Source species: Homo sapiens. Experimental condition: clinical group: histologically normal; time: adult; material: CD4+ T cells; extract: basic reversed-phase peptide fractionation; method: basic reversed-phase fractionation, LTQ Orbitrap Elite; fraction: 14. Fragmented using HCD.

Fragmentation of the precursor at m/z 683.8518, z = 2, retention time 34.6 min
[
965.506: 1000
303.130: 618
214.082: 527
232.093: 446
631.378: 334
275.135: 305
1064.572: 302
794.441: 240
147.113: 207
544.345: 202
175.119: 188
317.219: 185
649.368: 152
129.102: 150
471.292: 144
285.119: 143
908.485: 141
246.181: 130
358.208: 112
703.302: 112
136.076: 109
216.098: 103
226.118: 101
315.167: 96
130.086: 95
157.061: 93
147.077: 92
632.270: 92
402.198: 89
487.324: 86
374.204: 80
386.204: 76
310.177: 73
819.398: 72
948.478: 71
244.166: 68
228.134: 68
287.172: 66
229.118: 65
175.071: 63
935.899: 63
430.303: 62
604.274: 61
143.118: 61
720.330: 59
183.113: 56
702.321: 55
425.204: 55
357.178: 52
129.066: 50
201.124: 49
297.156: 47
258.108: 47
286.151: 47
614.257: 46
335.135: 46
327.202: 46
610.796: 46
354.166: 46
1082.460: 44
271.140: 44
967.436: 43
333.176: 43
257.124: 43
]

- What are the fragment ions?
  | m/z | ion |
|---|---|
| 147.113 | y1 |
| 246.181 | y2 |
| 317.219 | y3 |
| 430.303 | y4 |
| 487.324 | y5 |
| 544.345 | y6 |
| 631.378 | y7 |
| 794.441 | y8 |
| 908.485 | y9 |
| 965.506 | y10 |
| 1064.572 | y11 |
| 175.071 | b2 |
| 232.093 | b3 |
| 303.130 | b4 |
| 402.198 | b5 |
| 129.102 | y1-H2O |
| 130.086 | y1-NH3 |
| 948.478 | y10-NH3 |
| 157.061 | b2-H2O |
| 214.082 | b3-H2O |
| 285.119 | b4-H2O |
| 147.077 | a2 |
| 275.135 | a4 |
| 374.204 | a5 |
| 129.066 | GA internal |
| 216.098 | SGA internal |
| 228.134 | GAV internal |
| 271.140 | VGN internal |
| 315.167 | SGAV internal |
| 335.135 | GNY internal |
| 136.076 | imm. Y |

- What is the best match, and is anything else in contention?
  SSGAVGNYSGGLAVK
Assignment confidence: confident
Next best: none